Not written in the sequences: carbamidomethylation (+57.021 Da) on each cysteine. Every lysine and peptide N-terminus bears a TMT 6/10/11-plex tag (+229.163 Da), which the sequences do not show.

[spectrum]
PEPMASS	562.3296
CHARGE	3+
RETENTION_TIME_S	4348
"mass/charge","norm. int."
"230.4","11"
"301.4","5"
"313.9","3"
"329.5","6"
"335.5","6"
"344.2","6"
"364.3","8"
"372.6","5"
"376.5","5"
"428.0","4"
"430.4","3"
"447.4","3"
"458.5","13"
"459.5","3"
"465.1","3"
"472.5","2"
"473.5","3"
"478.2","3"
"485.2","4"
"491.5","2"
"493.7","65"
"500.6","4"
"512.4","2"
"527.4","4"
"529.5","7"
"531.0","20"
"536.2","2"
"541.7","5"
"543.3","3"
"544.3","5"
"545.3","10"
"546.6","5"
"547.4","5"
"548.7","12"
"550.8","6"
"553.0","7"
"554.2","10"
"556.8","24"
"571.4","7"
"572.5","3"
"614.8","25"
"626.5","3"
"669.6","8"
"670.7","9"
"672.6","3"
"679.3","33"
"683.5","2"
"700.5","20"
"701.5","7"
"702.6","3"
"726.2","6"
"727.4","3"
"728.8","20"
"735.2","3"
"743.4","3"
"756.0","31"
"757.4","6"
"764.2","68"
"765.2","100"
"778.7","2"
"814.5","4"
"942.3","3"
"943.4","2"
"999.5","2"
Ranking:
#1 VELEGGQGPGKR 0.99
Modified residues: only the fixed ones
Chemical formula: C67[13C]8H127N19[15N]2O22
Theoretical neutral mass: 1683.9674 Da
Backbone bonds with an ion: 6 of 11
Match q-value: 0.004
Organism: Mus musculus
Measured neutral mass: 1683.967 Da
Stretches of unproven order: L3-E4, Q7-K11
Annotation: 301.4: a1 | 430.4: a2 | 458.5: b2 | 459.5: b2 M+1 | 465.1: y7 2+ | 493.7: y8 2+ | 548.7: b9 2+ or y9-H2O 2+ | 614.8: y10 2+ | 679.3: y11 2+ | 700.5: b4 | 701.5: b4 M+1 | 756.0: b11 2+ | 757.4: b5 | 814.5: b6

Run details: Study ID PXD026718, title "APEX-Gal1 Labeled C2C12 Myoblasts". Sample origin: Mus musculus. Conditions of this sample: strain: C2C12; material: myoblast cells; treatment: APEX-galectin-1 proximity labeling; extract: streptavidin enrichment of biotinylated proteins. The proteins underwent trypsin digestion. Instrument used: Orbitrap Fusion. Fragmentation used: CID. Fragment tolerance: 0.5 m/z.